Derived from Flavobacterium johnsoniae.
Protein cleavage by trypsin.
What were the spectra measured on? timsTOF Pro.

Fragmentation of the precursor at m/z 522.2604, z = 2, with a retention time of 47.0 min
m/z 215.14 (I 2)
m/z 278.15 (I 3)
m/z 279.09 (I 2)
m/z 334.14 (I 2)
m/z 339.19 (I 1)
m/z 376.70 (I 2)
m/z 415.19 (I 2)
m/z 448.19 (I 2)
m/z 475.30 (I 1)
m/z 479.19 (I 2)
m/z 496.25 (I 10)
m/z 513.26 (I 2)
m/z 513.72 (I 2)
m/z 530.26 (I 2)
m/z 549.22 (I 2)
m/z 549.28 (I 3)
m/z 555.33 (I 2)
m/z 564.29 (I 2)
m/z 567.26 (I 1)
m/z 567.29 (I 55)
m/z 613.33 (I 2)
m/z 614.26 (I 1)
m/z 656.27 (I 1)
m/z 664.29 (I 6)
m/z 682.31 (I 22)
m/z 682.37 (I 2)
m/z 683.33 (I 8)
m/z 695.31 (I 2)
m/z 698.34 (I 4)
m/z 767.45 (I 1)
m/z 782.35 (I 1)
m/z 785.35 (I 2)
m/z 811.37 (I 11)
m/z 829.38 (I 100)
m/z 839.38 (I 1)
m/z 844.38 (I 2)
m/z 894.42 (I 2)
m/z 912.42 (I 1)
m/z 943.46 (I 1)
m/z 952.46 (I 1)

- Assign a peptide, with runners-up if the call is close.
  TIFDAGTYR [99%]

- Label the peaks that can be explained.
  215.14 is b2, 334.14 is int FDA, 415.19 is y7 2+, 496.25 is y4, 513.26 is prec-H2O 2+, 530.26 is b5-H2O, 549.28 is y5-H2O, 567.29 is y5, 664.29 is y6-H2O, 682.31 is y6, 811.37 is y7-H2O, 829.38 is y7

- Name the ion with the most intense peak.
  The ion y7 gives the peak at m/z 829.38; it corresponds to the last 7 residues (FDAGTYR), charge 1+.